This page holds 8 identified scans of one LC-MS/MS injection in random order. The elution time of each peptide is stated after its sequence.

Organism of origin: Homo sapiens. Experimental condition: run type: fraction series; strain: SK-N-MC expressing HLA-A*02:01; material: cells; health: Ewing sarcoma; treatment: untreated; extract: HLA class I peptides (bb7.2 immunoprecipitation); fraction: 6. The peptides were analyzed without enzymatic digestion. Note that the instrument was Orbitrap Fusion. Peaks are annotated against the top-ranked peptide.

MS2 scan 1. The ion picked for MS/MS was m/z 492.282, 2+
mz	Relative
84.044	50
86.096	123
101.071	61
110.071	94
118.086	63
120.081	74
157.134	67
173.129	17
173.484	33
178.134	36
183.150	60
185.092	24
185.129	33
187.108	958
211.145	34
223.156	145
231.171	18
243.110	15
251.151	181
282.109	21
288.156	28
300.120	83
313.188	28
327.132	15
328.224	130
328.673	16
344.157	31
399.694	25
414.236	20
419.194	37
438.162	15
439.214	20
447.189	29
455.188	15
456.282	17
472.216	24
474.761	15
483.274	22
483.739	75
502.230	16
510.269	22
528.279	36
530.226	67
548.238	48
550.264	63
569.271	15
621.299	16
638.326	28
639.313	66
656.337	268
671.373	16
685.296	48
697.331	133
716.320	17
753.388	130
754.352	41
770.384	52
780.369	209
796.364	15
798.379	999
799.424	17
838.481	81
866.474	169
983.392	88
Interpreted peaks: imm(Q-17) = 84.044 | imm(L/I) = 86.096 | imm(Q) = 101.071 | y1 = 118.086 | a2 = 157.134 | b2 = 185.129 | y2 = 231.171 | b3 = 313.188 | y3 = 328.224 | int. QTN = 344.157 | b4 = 414.236 | y4 = 456.282 | int. QTNQ = 472.216 | p-18^2+ = 483.274 | b5-18 = 510.269 | b5 = 528.279 | b6-18 = 638.326 | b6-17 = 639.313 | b6 = 656.337 | y6 = 671.373 | b7 = 753.388 | a8 = 838.481 | b8 = 866.474
Interpretation: ALQTNQPLV [near certain]
RT (min): 57.5

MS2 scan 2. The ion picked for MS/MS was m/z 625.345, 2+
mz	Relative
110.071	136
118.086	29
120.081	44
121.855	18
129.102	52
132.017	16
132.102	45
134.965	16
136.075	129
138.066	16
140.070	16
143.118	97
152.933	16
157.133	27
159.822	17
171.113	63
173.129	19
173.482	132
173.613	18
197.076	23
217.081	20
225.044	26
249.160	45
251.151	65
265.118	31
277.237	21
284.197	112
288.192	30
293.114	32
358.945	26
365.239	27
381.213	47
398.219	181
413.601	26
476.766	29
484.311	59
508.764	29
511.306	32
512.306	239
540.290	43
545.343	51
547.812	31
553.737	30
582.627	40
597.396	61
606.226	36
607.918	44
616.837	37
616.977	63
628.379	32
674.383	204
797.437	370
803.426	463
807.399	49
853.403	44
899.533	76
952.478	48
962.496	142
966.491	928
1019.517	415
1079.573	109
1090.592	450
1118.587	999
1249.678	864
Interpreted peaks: y1 = 132.102 | imm(Y) = 136.075 | a2 = 143.118 | b2 = 171.113 | int. YE-28 = 265.118 | b3 = 284.197 | y3 = 288.192 | int. YE = 293.114 | y9^2+ = 540.290 | y5 = 545.343 | y6 = 674.383 | y7 = 803.426 | b8 = 962.496 | y8 = 966.491 | b9 = 1019.517 | y9 = 1079.573 | a10 = 1090.592 | b10 = 1118.587 | p = 1249.678
Interpretation: GLIYEETRGVL [near certain]
RT (min): 73.5

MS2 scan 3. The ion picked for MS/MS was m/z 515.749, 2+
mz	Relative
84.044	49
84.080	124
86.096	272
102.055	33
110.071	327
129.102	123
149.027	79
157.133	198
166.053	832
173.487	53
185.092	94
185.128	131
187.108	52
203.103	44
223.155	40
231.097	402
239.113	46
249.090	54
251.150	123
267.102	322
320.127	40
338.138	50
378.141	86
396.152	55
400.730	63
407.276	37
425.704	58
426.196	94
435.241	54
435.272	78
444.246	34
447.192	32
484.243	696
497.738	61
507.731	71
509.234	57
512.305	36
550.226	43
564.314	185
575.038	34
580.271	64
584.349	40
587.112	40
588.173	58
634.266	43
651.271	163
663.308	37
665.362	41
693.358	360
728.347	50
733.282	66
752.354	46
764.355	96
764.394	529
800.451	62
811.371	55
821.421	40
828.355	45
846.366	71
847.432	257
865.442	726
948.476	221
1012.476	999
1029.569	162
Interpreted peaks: imm(E-18) = 84.044 | imm(L/I) = 86.096 | imm(E) = 102.055 | imm(H) = 110.071 | a2 = 157.133 | y1 = 166.053 | b2 = 185.128 | y2-64 = 203.103 | int. LH-28 = 223.155 | y2-18 = 249.090 | int. LH = 251.150 | y2 = 267.102 | y3-18 = 320.127 | y3 = 338.138 | int. HEE-18 = 378.141 | int. HEE = 396.152 | a4 = 407.276 | b4 = 435.272 | int. LHEE = 509.234 | b5 = 564.314 | a6 = 665.362 | b6 = 693.358 | y6 = 733.282 | b7 = 764.394 | y7-18 = 828.355 | y7 = 846.366 | b8-18 = 847.432 | b8 = 865.442
Interpretation: ALLHEEATM(+15.99) [near certain]
RT (min): 33.3

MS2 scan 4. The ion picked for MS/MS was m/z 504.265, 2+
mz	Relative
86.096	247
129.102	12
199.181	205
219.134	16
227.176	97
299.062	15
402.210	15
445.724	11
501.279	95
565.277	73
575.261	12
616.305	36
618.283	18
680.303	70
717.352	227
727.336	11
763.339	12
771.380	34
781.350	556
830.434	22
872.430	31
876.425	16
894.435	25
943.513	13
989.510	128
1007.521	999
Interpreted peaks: imm(L/I) = 86.096 | a2 = 199.181 | b2 = 227.176 | b7^2+ = 402.210 | b8^2+ = 445.724 | y5-64 = 501.279 | y5 = 565.277 | y6-64 = 616.305 | y6 = 680.303 | y7-64 = 717.352 | y7-18 = 763.339 | y7 = 781.350 | y8-64 = 830.434 | b8-18 = 872.430 | y8-18 = 876.425 | y8 = 894.435 | p = 1007.521
Interpretation: LITDGM(+15.99)RSV [near certain]
RT (min): 35.5

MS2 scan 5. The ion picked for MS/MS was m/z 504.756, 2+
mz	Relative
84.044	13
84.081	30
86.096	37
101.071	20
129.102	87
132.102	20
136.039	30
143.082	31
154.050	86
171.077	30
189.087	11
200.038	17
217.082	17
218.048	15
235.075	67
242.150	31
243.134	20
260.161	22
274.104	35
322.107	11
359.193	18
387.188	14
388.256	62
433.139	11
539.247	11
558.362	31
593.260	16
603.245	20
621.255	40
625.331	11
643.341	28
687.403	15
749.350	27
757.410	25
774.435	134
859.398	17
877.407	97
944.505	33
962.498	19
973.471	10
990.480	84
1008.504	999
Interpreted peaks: imm(E-18) = 84.044 | imm(K-17) = 84.081 | imm(L/I) = 86.096 | imm(Q) = 101.071 | y1 = 132.102 | b2-64 = 171.077 | b2 = 235.075 | y2-18 = 242.150 | y2-17 = 243.134 | y2 = 260.161 | int. SEG = 274.104 | b3 = 322.107 | int. SEGI = 387.188 | y3 = 388.256 | b4-18 = 433.139 | y5 = 558.362 | a6 = 593.260 | b6-18 = 603.245 | b6 = 621.255 | y6 = 687.403 | b7 = 749.350 | y7-17 = 757.410 | y7 = 774.435 | b8-18 = 859.398 | b8 = 877.407 | p = 1008.504
Interpretation: SM(+15.99)SEGIKQL [near certain]
RT (min): 33.0

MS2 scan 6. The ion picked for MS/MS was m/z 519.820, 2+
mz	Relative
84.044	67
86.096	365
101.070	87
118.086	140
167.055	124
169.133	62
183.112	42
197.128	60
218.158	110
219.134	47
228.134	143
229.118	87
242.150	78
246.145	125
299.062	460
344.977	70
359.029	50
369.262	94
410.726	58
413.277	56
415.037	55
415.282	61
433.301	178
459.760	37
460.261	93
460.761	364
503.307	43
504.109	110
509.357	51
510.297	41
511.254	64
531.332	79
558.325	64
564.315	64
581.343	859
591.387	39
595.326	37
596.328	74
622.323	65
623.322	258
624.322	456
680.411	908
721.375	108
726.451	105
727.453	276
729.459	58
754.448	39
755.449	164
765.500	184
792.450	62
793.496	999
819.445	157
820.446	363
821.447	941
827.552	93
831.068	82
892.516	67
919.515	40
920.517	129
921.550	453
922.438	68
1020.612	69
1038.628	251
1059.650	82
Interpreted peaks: imm(Q-17) = 84.044 | imm(L/I) = 86.096 | imm(Q) = 101.070 | y1 = 118.086 | y2-18 = 228.134 | y2-17 = 229.118 | y2 = 246.145 | b3 = 369.262 | b5-17 = 564.315 | b5 = 581.343 | b6 = 680.411 | a7 = 765.500 | b7 = 793.496 | b8 = 921.550 | p = 1038.628
Interpretation: RVLPDVLQV [near certain]
RT (min): 76.6

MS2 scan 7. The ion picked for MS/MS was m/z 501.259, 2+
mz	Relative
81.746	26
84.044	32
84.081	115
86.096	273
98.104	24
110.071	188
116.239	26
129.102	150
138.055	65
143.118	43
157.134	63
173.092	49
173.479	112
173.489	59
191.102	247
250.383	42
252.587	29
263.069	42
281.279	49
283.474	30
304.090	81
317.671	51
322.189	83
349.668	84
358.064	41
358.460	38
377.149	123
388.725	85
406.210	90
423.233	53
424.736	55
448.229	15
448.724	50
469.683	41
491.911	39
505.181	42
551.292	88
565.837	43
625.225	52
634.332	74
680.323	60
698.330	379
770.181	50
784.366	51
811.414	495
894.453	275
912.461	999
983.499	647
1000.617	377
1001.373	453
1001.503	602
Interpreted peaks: imm(Q-17) = 84.044 | imm(L/I) = 86.096 | imm(H) = 110.071 | a2 = 157.134 | y2-18 = 173.092 | y2 = 191.102 | b3 = 322.189 | b6^2+ = 349.668 | int. TQM(+15.99) = 377.149 | b7^2+ = 406.210 | b4 = 423.233 | b5 = 551.292 | b6-64 = 634.332 | y6 = 680.323 | b6 = 698.330 | b7 = 811.414 | b8-18 = 894.453 | b8 = 912.461 | p = 1001.503
Interpretation: ALHTQM(+15.99)LTA [near certain]
RT (min): 32.9

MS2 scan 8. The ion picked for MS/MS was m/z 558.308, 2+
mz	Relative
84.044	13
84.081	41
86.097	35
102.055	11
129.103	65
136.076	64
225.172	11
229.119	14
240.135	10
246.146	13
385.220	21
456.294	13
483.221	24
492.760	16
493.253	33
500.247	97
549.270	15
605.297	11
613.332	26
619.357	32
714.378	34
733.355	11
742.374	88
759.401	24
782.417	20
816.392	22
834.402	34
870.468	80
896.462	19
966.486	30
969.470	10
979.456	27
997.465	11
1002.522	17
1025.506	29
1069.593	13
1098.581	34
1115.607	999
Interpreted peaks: imm(E-18) = 84.044 | imm(K-17) = 84.081 | imm(L/I) = 86.097 | imm(E) = 102.055 | y2-17 = 229.119 | y2 = 246.146 | b3 = 385.220 | b4-17 = 483.221 | b8^2+ = 492.760 | b4 = 500.247 | b5 = 613.332 | a6 = 714.378 | b6 = 742.374 | b7 = 870.468 | p = 1115.607
Interpretation: RIDDLEKNI [near certain]
Apparently also in the isolation window: KM(+15.99)SELQTYV [z=2] - b5 = 605.297 | b6 = 733.355 | b7 = 834.402 | b8 = 997.465
RT (min): 46.0